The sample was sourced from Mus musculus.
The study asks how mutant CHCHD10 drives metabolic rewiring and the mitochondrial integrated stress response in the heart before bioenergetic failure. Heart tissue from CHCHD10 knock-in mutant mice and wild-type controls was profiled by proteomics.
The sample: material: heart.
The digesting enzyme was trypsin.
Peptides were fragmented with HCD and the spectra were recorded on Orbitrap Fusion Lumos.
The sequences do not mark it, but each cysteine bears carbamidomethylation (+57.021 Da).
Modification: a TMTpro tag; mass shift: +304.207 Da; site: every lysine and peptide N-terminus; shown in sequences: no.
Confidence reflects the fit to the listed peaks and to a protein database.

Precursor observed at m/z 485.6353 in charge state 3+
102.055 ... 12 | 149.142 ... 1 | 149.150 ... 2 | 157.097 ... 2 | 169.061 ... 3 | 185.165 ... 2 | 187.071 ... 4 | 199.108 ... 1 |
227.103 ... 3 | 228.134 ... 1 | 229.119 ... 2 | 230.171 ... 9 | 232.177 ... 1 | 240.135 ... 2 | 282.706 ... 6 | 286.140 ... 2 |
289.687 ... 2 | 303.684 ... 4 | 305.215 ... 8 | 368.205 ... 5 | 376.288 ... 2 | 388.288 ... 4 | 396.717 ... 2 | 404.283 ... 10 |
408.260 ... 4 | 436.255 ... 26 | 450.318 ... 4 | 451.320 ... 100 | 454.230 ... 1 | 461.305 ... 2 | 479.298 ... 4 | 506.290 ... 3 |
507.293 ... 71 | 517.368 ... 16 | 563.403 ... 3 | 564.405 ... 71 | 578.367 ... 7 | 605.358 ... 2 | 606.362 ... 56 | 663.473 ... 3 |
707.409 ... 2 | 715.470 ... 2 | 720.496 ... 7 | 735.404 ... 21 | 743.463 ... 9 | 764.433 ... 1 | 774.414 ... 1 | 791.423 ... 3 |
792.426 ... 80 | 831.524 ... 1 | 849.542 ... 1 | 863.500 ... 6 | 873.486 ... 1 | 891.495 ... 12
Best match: MAVEGVLK - 0.99
Modified residues: only the fixed ones
Molecular formula: C53[13C]14H117N11[15N]4O17S
Monoisotopic mass: 1453.8824 Da
Explained intensity: 85%
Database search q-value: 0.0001
Measured neutral mass: 1453.884 Da
Order not fixed by the main ion series: none
Fragment assignments: 451.320 [y1], 564.405 [y2], 282.706 [y2^2], 663.473 [y3], 720.496 [y4], 849.542 [y5], 436.255 [b1], 507.293 [b2], 606.362 [b3], 735.404 [b4], 792.426 [b5], 891.495 [b6], 831.524 [y5-18], 774.414 [b5-18], 873.486 [b6-18], 408.260 [a1], 479.298 [a2], 578.367 [a3], 707.409 [a4], 764.433 [a5], 863.500 [a6], 157.097 [internal GV], 169.061 [internal EG-18], 187.071 [internal EG], 229.119 [internal VE], 286.140 [internal VEG], 102.055 [imm(E)], 305.215 [intact tag]